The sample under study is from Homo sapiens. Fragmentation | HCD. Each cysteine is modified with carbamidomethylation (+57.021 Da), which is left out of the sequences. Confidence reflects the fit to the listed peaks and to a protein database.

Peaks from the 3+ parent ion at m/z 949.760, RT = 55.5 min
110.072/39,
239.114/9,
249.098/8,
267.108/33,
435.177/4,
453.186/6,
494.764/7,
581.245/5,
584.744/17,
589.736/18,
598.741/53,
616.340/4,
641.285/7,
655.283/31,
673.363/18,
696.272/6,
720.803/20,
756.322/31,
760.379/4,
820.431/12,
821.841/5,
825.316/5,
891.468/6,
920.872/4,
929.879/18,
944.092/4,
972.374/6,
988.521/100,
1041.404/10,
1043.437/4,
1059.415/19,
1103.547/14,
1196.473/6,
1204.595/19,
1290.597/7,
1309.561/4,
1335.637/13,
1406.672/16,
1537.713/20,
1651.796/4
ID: HEWQDEFSHIMAMTDPAFGSSGRPL with an M+1 precursor (0.90)
Mods: none
Formula: C125H180N34O39S2
Monoisotopic mass: 2845.2588 Da
Matched intensity: 92%
From protein: F-box only protein 4 (FBXO4, Q9UKT5)
Position in protein: 301-325
Taxon: Homo sapiens
Residues whose order the peaks leave open: H1-E2, F7-S8, S20-L25
Peak identities: imm H 110.072, a(2) 239.114, b(2)-H2O 249.098, b(2) 267.108, b(3)-H2O 435.177, b(3) 453.186, y(10)++ 494.764, b(4) 581.245, b(9)-H2O++ 589.736, b(9)++ 598.741, y(6) 616.340, b(10)++ 655.283, y(7) 673.363, b(5) 696.272, b(11)++ 720.803, b(12)++ 756.322, y(8) 820.431, b(13)++ 821.841, b(6) 825.316, y(9) 891.468, b(15)-H2O++ 920.872, b(15)++ 929.879, y(10) 988.521, b(8)-H2O 1041.404, b(8) 1059.415, y(11) 1103.547, b(9) 1196.473, y(12) 1204.595, y(23)++ 1290.597, b(10) 1309.561, y(13) 1335.637, y(14) 1406.672, y(15) 1537.713